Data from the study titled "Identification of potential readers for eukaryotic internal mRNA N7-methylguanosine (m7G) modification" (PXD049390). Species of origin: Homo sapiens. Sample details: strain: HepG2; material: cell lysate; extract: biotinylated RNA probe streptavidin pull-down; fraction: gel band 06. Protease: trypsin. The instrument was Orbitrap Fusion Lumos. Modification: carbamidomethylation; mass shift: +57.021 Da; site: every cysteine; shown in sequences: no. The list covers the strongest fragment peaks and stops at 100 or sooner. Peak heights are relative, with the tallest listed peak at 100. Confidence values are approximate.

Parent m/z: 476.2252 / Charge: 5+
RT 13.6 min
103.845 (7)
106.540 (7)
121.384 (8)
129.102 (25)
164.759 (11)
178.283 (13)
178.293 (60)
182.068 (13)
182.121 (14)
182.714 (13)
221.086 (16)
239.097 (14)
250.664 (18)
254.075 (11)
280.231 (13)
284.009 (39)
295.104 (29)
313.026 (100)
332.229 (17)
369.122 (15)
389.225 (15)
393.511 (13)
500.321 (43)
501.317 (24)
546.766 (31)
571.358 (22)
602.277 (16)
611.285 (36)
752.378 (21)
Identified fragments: 129.10 [y1-H2O], 250.66 [y5++], 332.23 [y3], 389.23 [b3], 500.32 [y5], 546.77 [b10++], 571.36 [y6], 602.28 [b11-H2O++], 611.29 [b11++], 752.38 [b6]
First choice: M[+15.9949]KLPEHPEGGEPEDDEAPAKGK
Posterior probability: 0.90
PTMs: oxidation on M1; Chemical formula: C100H157N27O38S; Theoretical neutral mass: 2376.0904 Da; Intensity explained: 37%; Protein match: Cell growth-regulating nucleolar protein (LYAR, Q9NX58); Protein positions: 287-308; Protein's organism: Homo sapiens; Residues the ladder does not order: M1-L3, P4-H6, P7-G10, P12-E16, P18-A19, K20-K22